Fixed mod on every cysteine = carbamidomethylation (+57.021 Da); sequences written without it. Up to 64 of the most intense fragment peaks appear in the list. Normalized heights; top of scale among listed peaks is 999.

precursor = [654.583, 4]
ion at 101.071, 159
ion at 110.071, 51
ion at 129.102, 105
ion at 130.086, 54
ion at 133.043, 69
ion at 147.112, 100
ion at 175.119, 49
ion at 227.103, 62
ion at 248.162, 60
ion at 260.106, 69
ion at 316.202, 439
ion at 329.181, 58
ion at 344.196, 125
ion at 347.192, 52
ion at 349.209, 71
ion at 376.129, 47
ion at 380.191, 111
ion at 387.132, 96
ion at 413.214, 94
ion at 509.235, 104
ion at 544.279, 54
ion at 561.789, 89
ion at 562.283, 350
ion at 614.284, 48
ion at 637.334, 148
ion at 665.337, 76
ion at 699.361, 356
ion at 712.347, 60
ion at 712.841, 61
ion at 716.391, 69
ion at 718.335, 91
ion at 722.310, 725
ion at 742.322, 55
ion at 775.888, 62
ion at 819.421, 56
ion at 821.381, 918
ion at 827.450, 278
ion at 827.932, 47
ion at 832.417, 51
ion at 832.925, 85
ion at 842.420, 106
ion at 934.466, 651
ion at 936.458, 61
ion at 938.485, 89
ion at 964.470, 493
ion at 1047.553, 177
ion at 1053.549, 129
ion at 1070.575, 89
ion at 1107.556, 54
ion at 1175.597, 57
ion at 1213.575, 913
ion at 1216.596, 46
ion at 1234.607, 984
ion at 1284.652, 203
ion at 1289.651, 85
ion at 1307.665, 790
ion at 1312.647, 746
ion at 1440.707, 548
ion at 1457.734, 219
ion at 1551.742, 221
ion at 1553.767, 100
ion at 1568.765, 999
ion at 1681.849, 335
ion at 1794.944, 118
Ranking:
1. RPACTLKPECVQQLLVCSQEAK: 0.99
Mods: only the fixed ones
Molecular formula: C109H187N33O35S3
Matched intensity: 64%
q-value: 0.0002
Measured neutral mass: 2614.303 Da
Order not shown by the fragments: R1-L6, P8-E9, S18-Q19, E20-A21
Labelled peaks:
ion at 101.071, 159 "immonium Q"
ion at 110.071, 51 "n/a"
ion at 129.102, 105 "y1-18"
ion at 130.086, 54 "y1-17"
ion at 133.043, 69 "immonium C(cam)"
ion at 147.112, 100 "y1"
ion at 175.119, 49 "n/a"
ion at 227.103, 62 "internal-PE"
ion at 248.162, 60 "n/a"
ion at 260.106, 69 "internal-CV"
ion at 316.202, 439 "n/a"
ion at 329.181, 58 "y3-18"
ion at 344.196, 125 "n/a"
ion at 347.192, 52 "y3"
ion at 349.209, 71 "n/a"
ion at 376.129, 47 "internal-CSQ"
ion at 380.191, 111 "n/a"
ion at 387.132, 96 "internal-PEC"
ion at 413.214, 94 "n/a"
ion at 509.235, 104 "n/a"
ion at 544.279, 54 "n/a"
ion at 561.789, 89 "n/a"
ion at 562.283, 350 "y5"
ion at 614.284, 48 "n/a"
ion at 637.334, 148 "n/a"
ion at 665.337, 76 "n/a"
ion at 699.361, 356 "b6"
ion at 712.347, 60 "b12-17^2+"
ion at 712.841, 61 "n/a"
ion at 716.391, 69 "n/a"
ion at 718.335, 91 "n/a"
ion at 722.310, 725 "y6"
ion at 742.322, 55 "internal-PECVQQ"
ion at 775.888, 62 "b13-18^2+"
ion at 819.421, 56 "n/a"
ion at 821.381, 918 "y7"
ion at 827.450, 278 "b7"
ion at 827.932, 47 "n/a"
ion at 832.417, 51 "b14-18^2+"
ion at 832.925, 85 "b14-18^2+ 13C"
ion at 842.420, 106 "n/a"
ion at 934.466, 651 "y8"
ion at 936.458, 61 "n/a"
ion at 938.485, 89 "n/a"
ion at 964.470, 493 "n/a"
ion at 1047.553, 177 "y9"
ion at 1053.549, 129 "b9"
ion at 1070.575, 89 "n/a"
ion at 1107.556, 54 "n/a"
ion at 1175.597, 57 "y10"
ion at 1213.575, 913 "b10"
ion at 1216.596, 46 "n/a"
ion at 1234.607, 984 "n/a"
ion at 1284.652, 203 "a11"
ion at 1289.651, 85 "n/a"
ion at 1307.665, 790 "n/a"
ion at 1312.647, 746 "b11"
ion at 1440.707, 548 "b12"
ion at 1457.734, 219 "n/a"
ion at 1551.742, 221 "b13-17"
ion at 1553.767, 100 "n/a"
ion at 1568.765, 999 "b13"
ion at 1681.849, 335 "b14"
ion at 1794.944, 118 "b15"

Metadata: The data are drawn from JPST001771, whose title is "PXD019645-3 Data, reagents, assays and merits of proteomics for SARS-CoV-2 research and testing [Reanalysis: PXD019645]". Recorded for this sample: material: cells. Proteins were digested with trypsin. Spectra were acquired on Orbitrap Fusion Lumos.